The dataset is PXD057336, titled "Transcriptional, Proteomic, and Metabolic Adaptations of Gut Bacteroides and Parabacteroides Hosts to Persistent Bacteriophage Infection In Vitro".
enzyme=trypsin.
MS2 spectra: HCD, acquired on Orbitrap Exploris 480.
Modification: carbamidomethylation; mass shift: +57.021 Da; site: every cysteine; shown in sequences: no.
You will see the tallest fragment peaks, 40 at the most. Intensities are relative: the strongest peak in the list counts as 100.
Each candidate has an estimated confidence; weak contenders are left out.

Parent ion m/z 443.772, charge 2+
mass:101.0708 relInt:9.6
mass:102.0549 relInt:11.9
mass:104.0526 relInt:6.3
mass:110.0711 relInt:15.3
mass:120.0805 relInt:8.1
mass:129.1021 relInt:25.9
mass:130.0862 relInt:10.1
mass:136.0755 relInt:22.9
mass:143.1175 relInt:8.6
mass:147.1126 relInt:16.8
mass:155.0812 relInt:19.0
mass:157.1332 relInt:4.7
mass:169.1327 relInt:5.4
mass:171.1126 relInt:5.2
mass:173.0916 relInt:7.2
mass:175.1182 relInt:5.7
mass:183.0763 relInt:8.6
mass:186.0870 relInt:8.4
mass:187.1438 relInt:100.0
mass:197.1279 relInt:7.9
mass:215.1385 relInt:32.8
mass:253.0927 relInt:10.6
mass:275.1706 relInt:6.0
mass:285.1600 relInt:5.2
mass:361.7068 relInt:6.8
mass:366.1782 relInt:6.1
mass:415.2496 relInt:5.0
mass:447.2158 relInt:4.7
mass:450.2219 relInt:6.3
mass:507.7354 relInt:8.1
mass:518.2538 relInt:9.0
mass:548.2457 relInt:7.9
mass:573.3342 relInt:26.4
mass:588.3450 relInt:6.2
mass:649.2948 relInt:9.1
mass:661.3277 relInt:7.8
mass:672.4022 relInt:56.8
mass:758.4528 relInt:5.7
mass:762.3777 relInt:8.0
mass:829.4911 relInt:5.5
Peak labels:
mz,ion
147.11,y1
275.17,y2
573.33,y5
672.40,y6
215.14,b2
129.10,y1-18
130.09,y1-17
197.13,b2-18
187.14,a2
143.12,VA-28 internal
171.11,VA internal
186.09,AN internal
101.07,imm. Q
Proposed peptide: TLVANLQK
Probability: 0.98
Mods: none | Chemical formula: C39H71N11O12 | Matched intensity: 58% | Neutral mass: 885.529 Da
Probable second peptide in the scan: EAIDHLMANGEK [z=3] - y4 447.22, y5 518.25, y6 649.29, y7 762.38